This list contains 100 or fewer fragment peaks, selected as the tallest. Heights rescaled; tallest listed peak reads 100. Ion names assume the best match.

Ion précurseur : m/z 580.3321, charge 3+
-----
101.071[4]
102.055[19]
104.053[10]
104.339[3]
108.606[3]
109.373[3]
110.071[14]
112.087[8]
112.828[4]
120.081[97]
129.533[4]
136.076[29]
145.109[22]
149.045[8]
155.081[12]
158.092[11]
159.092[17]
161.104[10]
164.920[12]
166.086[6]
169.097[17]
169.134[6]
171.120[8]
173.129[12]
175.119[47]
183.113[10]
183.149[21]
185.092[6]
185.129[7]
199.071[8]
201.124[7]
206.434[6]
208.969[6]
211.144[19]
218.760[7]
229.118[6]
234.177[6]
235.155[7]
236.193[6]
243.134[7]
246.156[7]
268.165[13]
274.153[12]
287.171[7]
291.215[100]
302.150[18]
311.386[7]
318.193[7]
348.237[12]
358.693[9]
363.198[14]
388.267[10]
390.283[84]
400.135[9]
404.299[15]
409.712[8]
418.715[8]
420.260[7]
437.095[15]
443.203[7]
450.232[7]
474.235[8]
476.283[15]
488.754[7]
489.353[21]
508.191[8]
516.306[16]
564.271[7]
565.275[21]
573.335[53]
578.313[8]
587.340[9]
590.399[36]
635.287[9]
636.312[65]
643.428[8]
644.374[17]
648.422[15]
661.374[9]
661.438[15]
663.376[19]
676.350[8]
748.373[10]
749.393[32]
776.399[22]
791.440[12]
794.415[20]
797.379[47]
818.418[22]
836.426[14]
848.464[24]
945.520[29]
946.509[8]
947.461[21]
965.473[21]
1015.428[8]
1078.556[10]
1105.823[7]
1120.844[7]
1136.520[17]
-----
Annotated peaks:
y1	291.22
y2	390.28
b4	636.31
y4	590.40
b5	749.39
Imm-Y	136.08
cleaved tag	145.11
b6-18	818.42
b7-18	947.46
y3	489.35
b3	565.28
b7	965.47
Imm-E	102.06
y5	661.44
b6	836.43
b8	1078.56
y5-18	643.43
Imm-Q	101.07
Potential peptides:
- [+144.1021]-YQEALSELATVVK[+144.1021]	0.99
Modifications: an iTRAQ 4-plex tag on the N-terminus and an iTRAQ 4-plex tag on K13 | Error: -0.7 ppm | Intensity explained: 34% | Backbone bonds with an ion: 10 of 12 | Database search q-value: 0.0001 | Observed mass: 1737.974 Da | Order not fixed by the main ion series: Y1-E3

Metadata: Sample origin: Mus musculus. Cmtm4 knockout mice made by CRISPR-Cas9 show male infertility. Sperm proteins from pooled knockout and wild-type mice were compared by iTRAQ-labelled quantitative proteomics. Conditions of this sample: material: sperm; itraq mix: Cmtm4 knockout and wild type. The protease here was trypsin. Instrument of acquisition: Q Exactive.